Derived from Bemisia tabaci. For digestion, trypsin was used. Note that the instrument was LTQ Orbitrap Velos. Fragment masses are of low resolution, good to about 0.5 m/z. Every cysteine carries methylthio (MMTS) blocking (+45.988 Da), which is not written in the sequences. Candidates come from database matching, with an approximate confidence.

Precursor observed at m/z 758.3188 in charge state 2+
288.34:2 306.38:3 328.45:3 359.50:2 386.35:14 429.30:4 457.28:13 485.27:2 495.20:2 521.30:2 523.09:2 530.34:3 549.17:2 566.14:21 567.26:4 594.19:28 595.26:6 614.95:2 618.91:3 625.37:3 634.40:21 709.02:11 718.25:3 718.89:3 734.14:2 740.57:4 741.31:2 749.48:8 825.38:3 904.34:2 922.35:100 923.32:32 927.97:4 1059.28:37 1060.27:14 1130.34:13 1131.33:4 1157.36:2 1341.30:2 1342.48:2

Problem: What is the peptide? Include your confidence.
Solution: VCHAHPTCSEALR
Match probability: 0.99
Could also be: none

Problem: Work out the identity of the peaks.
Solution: [(288.34, "y2"), (386.35, "b3"), (429.30, "a4"), (457.28, "b4"), (521.30, "y9-H2O^2+"), (530.34, "y9^2+"), (566.14, "a5 or y10^2+"), (594.19, "b5"), (595.26, "b5 isotope"), (625.37, "y11-H2O^2+"), (634.40, "y11^2+"), (709.02, "y12^2+"), (749.48, "parent-H2O^2+"), (825.38, "y7"), (904.34, "y8-H2O"), (922.35, "y8"), (923.32, "y8 isotope"), (1059.28, "y9"), (1060.27, "y9 isotope"), (1130.34, "y10"), (1131.33, "y10 isotope"), (1157.36, "b10"), (1341.30, "b12"), (1342.48, "b12 isotope")]

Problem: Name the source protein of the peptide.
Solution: Dihydrolipoyl dehydrogenase (BEMITA_LOCUS11262, A0A7S5HGS6), residues 480 to 492.

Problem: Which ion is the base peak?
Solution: The signal at m/z 922.35 corresponds to y8, namely the last 8 residues (PTCSEALR), charge 1+.